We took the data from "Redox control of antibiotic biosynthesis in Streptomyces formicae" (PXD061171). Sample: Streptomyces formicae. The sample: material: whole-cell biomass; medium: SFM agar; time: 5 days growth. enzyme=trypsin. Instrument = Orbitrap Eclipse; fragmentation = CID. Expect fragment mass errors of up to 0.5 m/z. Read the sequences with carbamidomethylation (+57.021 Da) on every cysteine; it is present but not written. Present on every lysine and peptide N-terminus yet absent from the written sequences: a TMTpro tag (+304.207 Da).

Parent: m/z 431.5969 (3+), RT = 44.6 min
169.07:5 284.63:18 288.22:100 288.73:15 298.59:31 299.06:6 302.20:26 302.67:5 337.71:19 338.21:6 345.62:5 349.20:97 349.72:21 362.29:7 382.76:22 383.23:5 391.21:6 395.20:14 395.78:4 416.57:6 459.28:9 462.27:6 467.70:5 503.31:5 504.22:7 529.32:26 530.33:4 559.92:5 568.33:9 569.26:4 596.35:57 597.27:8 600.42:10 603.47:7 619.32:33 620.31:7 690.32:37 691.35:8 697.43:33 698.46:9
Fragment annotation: [(288.22, "y(2)"), (349.20, "y(7)^2"), (596.35, "b(3)"), (697.43, "y(7)"), (298.59, "b(3)^2"), (529.32, "y(5)"), (382.76, "b(5)^2"), (600.42, "y(6)"), (568.33, "a(3)"), (698.46, "y(7) M+1"), (459.28, "b(2)"), (597.27, "b(3) M+1"), (362.29, "b(1)"), (559.92, "b(9)^2"), (467.70, "b(7)^2"), (503.31, "b(8)^2"), (530.33, "y(5) M+1")]
Possible peptides:
1. GPHPAVAAIR, 99%
Modified residues: only the fixed ones; Molecular formula: C52[13C]7H98N16[15N]2O14; Calculated monoisotopic mass: 1291.7685 Da; Mass error: +0.3 ppm; Intensity explained: 62%; Cleavages seen: 8 of 9; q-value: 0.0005; Neutral mass: 1291.769 Da; Order not shown by the fragments: V6-A7